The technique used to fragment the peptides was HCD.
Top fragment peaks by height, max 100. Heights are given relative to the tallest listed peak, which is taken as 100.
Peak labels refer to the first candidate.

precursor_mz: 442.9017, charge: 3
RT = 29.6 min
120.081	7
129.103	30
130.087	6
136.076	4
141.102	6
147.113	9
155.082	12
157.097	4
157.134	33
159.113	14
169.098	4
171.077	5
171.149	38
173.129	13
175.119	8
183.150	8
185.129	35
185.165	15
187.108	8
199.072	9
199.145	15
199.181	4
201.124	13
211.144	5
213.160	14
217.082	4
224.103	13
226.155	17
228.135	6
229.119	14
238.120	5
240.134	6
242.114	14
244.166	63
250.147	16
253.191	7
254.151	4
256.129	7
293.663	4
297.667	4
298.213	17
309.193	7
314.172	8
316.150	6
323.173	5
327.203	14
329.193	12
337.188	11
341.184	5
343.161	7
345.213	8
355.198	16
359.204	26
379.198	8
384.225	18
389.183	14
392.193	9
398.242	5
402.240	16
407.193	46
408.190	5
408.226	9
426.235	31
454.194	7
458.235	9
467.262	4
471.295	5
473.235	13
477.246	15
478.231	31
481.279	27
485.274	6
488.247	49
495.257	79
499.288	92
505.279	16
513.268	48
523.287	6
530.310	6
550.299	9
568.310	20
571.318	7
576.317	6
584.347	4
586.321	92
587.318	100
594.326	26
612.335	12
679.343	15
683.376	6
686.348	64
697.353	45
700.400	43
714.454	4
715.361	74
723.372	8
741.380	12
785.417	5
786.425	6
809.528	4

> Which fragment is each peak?
y_1-H2O = 129.103 | y_1-NH3 = 130.087 | y_1 = 147.113 | b_2 = 155.082 | LA-CO internal = 157.134 | SV-CO internal = 159.113 | SV-H2O internal = 169.098 | SL-CO internal = 173.129 | LA internal = 185.129 | SV internal = 187.108 | ES-H2O internal = 199.072 | SL internal = 201.124 | ES internal = 217.082 | b_3-H2O = 224.103 | y_2-H2O = 226.155 | VE internal = 229.119 | PGT-H2O internal = 238.120 | b_3 = 242.114 | y_2 = 244.166 | y_5²⁺ = 250.147 | PGT internal = 256.129 | y_6²⁺ = 293.663 | SVE internal = 316.150 | y_3-H2O = 327.203 | b_4-H2O = 337.188 | SPGT internal = 343.161 | y_3 = 345.213 | b_4 = 355.198 | y_4-H2O = 384.225 | a_5 = 398.242 | b_5-H2O = 408.226 | b_5 = 426.235 | y_5-H2O = 481.279 | a_6 = 485.274 | b_6-H2O = 495.257 | y_5 = 499.288 | b_6 = 513.268 | y_6-H2O = 568.310 | y_6 = 586.321 | b_7-H2O = 594.326 | b_7 = 612.335 | y_7-H2O = 697.353 | y_7 = 715.361 | b_8-H2O = 723.372 | b_8 = 741.380

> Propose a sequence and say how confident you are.
  PGSLASVESPGTPK (99%)

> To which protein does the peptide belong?
Mitotic interactor and substrate of PLK1 (MISP, Q8IVT2), residues 276 to 289.

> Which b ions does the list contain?
b2, b3, b4, b5, b6, b7 and b8.

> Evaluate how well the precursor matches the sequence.
Error in ppm: +0.4 (calculated m/z 442.9015).

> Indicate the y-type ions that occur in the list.
y1, y2, y3, y5, y6 and y7.